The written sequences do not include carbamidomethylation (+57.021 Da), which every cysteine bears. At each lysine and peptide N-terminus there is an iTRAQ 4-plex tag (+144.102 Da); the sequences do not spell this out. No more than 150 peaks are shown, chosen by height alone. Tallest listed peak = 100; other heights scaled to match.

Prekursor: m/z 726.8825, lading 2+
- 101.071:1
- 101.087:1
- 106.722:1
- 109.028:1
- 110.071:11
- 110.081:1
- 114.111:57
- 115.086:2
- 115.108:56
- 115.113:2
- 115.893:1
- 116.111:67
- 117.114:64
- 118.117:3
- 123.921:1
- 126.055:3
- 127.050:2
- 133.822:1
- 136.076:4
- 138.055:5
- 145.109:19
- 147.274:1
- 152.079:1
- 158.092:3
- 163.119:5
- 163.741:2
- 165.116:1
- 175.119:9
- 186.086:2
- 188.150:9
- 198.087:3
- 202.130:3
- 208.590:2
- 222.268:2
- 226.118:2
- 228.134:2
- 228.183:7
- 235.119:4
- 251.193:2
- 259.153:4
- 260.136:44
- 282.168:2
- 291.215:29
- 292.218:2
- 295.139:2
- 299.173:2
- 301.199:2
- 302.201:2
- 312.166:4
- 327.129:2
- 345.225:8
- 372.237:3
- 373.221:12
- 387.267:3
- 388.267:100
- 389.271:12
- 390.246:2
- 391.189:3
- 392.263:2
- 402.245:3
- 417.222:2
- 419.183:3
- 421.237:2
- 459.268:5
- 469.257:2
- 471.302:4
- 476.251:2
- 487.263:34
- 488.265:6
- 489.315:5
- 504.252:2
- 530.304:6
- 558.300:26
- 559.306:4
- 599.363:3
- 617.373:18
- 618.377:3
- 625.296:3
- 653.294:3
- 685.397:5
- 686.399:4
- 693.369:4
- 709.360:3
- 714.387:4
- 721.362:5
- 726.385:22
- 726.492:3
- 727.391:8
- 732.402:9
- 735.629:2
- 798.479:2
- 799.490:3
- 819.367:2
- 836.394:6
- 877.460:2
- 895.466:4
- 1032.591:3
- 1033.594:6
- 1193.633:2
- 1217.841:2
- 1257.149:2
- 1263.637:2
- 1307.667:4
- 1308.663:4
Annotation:
mz,ion
291.215,y1
388.267,y2
489.315,y3
617.373,y5
732.402,y6
895.466,y7
1193.633,y10
260.136,b1
373.221,b2
487.263,b3
558.300,b4
721.362,b5
836.394,b6
471.302,y3-H2O
599.363,y5-H2O
714.387,y6-H2O
877.460,y7-H2O
469.257,b3-H2O
819.367,b6-NH3
345.225,a2
459.268,a3
530.304,a4
693.369,a5
158.092,internal NA-CO
186.086,internal NA
228.134,internal IN
299.173,internal INA
136.076,immonium Y
145.109,whole tag
114.111,reporter
115.108,reporter
115.113,reporter
116.111,reporter
117.114,reporter
118.117,reporter iso1
292.218,y1 iso1
389.271,y2 iso1
488.265,b3 iso1
559.306,b4 iso1
618.377,y5 iso1
Proposed sequence: DINAYN[+0.9840]GATPK, 99%
Mods: deamidation on N6
Chemical formula: C58[13C]6H101N15[15N]2O21
Calculated mass: 1451.7500 Da
Intensity explained: 75%
Backbone bonds with an ion: 9 of 10
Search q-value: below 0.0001
Species: Mus musculus

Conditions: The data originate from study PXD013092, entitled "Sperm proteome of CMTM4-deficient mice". In terms of species, the sample is from Mus musculus. The sample: material: sperm; itraq mix: Cmtm4 knockout and wild type. Enzymatic digestion was performed using trypsin. Acquired on Q Exactive.